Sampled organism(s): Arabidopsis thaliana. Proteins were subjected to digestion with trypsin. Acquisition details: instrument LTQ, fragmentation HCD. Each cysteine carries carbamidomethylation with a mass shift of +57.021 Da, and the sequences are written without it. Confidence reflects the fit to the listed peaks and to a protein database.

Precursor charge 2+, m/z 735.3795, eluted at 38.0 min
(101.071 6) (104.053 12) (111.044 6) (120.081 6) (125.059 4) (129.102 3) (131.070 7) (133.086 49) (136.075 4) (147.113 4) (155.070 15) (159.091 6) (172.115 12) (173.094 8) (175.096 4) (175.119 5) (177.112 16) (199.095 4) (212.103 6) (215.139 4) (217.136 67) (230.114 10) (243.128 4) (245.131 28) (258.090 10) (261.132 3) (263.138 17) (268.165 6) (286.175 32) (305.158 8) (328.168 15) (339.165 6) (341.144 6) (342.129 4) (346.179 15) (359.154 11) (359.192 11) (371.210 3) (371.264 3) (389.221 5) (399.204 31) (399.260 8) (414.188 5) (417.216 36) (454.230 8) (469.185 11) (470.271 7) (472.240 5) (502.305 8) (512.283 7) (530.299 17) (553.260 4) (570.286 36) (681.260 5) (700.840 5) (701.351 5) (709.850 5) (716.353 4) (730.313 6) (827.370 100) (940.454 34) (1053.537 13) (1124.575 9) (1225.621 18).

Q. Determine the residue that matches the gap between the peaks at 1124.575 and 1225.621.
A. The spacing of 101.046 matches threonine (T), whose residue mass is 101.048.

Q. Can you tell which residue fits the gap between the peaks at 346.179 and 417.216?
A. A residue mass of 71.037, that of alanine (A), matches the observed gap of 71.037.

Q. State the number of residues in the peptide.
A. Length: 13 residues.

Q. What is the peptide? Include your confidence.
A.
- MITAIIPCPNPDK (99%)

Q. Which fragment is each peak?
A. 104.053 -> immonium M, 129.102 -> y1-H2O, 147.113 -> y1, 173.094 -> internal TA, 212.103 -> internal PN, 215.139 -> internal IT, 217.136 -> a2, 245.131 -> b2, 258.090 -> internal PC, 268.165 -> internal ITA-H2O, 286.175 -> internal ITA, 328.168 -> b3-H2O, 346.179 -> b3, 359.192 -> y3, 389.221 -> a4, 399.204 -> b4-H2O, 399.260 -> internal ITAI, 414.188 -> y7(2+), 417.216 -> b4, 469.185 -> internal PCPN, 502.305 -> a5, 530.299 -> b5, 553.260 -> y5-NH3, 570.286 -> y5, 681.260 -> internal PCPNPD, 730.313 -> y6, 827.370 -> y7, 940.454 -> y8, 1053.537 -> y9, 1124.575 -> y10, 1225.621 -> y11

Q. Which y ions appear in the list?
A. y1, y3, y5, y6, y7, y8, y9, y10 and y11.